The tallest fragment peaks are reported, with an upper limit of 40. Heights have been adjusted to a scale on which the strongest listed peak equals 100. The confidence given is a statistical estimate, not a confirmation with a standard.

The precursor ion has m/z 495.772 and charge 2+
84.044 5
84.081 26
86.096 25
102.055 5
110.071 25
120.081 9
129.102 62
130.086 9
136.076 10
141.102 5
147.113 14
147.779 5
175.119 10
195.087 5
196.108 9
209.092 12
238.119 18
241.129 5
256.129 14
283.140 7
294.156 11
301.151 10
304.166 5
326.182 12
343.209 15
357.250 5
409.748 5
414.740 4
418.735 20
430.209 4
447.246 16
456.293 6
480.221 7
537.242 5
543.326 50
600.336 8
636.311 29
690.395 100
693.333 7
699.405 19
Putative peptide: unassigned

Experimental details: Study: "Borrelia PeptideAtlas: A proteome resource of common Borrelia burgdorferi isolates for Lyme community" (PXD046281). The sample was sourced from Borreliella burgdorferi. Conditions of this sample: run type: fraction series; strain: B31-5A4; extract: total proteome, high pH reversed-phase fractionation; fraction: fraction 2.